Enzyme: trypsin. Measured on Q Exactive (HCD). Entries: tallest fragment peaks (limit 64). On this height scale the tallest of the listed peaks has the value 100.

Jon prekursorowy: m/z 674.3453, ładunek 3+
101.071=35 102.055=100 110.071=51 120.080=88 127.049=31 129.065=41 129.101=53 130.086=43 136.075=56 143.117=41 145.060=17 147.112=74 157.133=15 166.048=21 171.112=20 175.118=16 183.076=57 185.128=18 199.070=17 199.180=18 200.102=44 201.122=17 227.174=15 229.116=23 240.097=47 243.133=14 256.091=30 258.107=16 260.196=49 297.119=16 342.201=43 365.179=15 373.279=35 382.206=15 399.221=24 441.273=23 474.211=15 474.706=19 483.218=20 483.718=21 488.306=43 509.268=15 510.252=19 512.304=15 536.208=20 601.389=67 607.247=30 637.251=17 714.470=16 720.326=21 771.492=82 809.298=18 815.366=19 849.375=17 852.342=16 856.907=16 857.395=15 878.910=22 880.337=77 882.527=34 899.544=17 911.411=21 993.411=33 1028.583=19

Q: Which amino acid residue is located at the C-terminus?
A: K, lysine.

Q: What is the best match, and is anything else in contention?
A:
- GSEPEHGDAIEQGILDLLK (prob. 0.99)

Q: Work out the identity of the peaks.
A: 147.112 = y1+, 260.196 = y2+, 373.279 = y3+, 488.306 = y4+, 601.389 = y5+, 714.470 = y6+, 771.492 = y7+, 899.544 = y8+, 1028.583 = y9+, 145.060 = b2+, 637.251 = b6+, 809.298 = b8+, 880.337 = b9+, 993.411 = b10+, 129.101 = y1-H2O+, 130.086 = y1-NH3+, 882.527 = y8-NH3+, 441.273 = y8-H2O++, 127.049 = b2-H2O+, 256.091 = b3-H2O+, 852.342 = a9+, 342.201 = internal ILD, 399.221 = internal GILD, 536.208 = internal PEHGD, 607.247 = internal PEHGDA, 101.071 = imm Q, 102.055 = imm E, 110.071 = imm H

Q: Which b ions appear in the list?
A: b2, b6, b8, b9 and b10.

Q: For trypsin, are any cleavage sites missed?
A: The peptide contains none.